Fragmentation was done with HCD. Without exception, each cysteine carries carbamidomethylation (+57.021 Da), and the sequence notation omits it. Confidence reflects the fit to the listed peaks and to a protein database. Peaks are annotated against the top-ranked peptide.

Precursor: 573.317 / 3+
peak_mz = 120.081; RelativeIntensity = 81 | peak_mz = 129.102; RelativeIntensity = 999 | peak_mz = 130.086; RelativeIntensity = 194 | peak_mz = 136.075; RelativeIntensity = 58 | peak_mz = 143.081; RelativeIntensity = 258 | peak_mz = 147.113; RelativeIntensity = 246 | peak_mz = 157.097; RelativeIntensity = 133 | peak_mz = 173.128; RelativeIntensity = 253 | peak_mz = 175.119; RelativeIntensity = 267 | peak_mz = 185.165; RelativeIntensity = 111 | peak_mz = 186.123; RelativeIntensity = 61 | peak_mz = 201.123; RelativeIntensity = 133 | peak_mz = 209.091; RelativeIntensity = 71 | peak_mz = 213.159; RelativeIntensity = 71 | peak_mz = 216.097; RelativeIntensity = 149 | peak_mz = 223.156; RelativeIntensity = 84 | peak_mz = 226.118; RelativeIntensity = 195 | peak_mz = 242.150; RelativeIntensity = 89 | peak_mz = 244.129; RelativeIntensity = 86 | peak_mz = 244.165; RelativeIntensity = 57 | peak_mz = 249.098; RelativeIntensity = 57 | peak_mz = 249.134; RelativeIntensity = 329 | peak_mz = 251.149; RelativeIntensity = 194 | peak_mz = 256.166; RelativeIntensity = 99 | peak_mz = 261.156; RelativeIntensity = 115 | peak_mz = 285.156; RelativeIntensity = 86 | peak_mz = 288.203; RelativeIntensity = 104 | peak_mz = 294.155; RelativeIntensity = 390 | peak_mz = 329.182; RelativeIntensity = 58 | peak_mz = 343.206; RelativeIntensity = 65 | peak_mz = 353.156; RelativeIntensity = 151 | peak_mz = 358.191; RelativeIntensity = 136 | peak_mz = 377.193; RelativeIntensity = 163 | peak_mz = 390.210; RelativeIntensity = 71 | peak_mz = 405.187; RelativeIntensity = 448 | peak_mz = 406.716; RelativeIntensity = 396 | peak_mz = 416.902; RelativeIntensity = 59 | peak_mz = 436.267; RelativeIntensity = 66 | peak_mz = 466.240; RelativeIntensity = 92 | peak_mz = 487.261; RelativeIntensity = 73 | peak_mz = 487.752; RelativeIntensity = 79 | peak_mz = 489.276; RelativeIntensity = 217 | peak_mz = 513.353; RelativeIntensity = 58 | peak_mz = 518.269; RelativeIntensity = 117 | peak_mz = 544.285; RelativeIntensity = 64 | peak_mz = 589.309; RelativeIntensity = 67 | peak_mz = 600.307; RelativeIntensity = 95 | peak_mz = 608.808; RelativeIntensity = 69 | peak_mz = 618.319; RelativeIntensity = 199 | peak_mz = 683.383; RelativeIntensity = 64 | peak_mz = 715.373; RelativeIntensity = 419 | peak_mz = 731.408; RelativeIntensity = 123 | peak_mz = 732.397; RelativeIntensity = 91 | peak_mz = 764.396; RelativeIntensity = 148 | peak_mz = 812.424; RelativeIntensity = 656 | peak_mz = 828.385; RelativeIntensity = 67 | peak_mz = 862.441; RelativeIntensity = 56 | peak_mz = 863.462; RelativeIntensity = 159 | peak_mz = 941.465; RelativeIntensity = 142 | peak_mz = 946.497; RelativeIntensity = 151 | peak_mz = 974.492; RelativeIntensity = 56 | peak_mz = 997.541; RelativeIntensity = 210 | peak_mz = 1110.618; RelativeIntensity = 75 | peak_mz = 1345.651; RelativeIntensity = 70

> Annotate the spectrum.
y1 +R 175.119; y3 +TN 390.210; y4 +V 489.276; y5 +E 618.319; y6 +P 715.373; y6^2+ 358.191; y7 +P 812.424; y7^2+ 406.716; y9 +GK 997.541; y10 +L 1110.618; b1 +(+43.01)-V 143.081; b2 +L 256.166; y5-18 600.307; int LSQ 329.182; int SQH 353.156; int HLGK 436.267; int LSQH 466.240

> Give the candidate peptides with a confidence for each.
1) (+43.01)-VLSQHLGKPPEVTNR [almost certain, 99%]

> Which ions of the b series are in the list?
b1 and b2.

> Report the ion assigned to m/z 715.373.
The peak at m/z 715.373 is assigned to y6, which represents the last 6 residues (PEVTNR), charge 1+.

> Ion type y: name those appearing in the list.
y1, y3, y4, y5, y6, y7, y9 and y10.